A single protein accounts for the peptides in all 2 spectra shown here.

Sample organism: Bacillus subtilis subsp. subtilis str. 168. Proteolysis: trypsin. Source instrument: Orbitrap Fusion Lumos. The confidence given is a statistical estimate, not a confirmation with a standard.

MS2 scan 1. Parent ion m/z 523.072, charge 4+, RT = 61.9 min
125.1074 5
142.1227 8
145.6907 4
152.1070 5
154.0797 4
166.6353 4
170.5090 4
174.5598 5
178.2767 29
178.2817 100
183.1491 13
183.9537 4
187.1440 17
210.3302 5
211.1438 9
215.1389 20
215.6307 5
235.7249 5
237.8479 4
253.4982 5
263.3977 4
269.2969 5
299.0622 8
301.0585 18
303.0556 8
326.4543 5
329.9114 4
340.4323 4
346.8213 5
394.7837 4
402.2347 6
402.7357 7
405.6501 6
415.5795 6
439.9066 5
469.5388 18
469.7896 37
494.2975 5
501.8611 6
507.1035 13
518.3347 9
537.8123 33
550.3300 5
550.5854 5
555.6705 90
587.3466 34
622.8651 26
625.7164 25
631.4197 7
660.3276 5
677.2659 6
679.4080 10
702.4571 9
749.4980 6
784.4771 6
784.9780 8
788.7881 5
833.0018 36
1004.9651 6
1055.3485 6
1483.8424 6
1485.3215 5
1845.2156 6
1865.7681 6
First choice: LTPIPPLLAVSALHQHLIR - 99%
Fragment assignments:
- 555.6705: y15^3
- 469.7896: y17^4 iso1
- 833.0018: y15^2
- 587.3466: y10^2
- 537.8123: y9^2
- 622.8651: y11^2
- 625.7164: y17^3
- 215.1389: b2
- 469.5388: y17^4
- 187.1440: a2
- 679.4080: y12^2
- 518.3347: internal-PIPPL
- 784.9780: y14^2 iso1
- 631.4197: internal-PIPPLL
- 402.2347: y6^2
- 784.4771: y14^2
- 415.5795: y11^3
- 494.2975: y8^2

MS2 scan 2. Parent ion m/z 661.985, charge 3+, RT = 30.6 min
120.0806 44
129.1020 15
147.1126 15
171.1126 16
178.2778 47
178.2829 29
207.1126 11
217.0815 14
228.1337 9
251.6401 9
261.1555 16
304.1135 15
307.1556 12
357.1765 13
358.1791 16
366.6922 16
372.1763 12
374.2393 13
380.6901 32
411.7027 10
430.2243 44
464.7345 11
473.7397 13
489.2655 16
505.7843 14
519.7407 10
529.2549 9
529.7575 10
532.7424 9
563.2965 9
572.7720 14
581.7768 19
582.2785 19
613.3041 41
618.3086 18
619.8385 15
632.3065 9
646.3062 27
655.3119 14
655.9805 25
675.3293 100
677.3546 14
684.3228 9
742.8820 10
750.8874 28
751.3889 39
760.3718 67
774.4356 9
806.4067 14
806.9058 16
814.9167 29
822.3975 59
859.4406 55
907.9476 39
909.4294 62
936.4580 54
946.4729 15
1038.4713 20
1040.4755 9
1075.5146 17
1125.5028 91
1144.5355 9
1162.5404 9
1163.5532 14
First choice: AREQQFVSESFGEDLNK - 99%
Fragment assignments:
- 675.3293: y6
- 1125.5028: y10
- 760.3718: b6
- 909.4294: y8
- 822.3975: y7
- 859.4406: b7
- 120.0806: imm F
- 430.2243: b7^2
- 613.3041: b5
- 380.6901: b6^2
- 646.3062: b11-18^2
- 655.9805: p-18^3
- 1038.4713: y9
- 582.2785: b10^2 iso1
- 581.7768: b10^2
- 618.3086: y5
- 1075.5146: b9
- 261.1555: y2
- 489.2655: y4
- 946.4729: b8
- 129.1020: y1-18
- 304.1135: internal-SES
- 147.1126: y1
- 655.3119: b11^2
- 572.7720: b10-18^2
- 217.0815: internal-SE
- 473.7397: b8^2
- 374.2393: y3
- 307.1556: b5^2
- 372.1763: b6-17^2
- 464.7345: b8-18^2
- 411.7027: y7^2
- 519.7407: y9^2
- 529.7575: b9-18^2 iso1
- 529.2549: b9-18^2
- 1144.5355: b10-18
- 228.1337: internal-LN
- 1162.5404: b10

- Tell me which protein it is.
  Glutamate synthase [NADPH] large chain (gltA, P39812).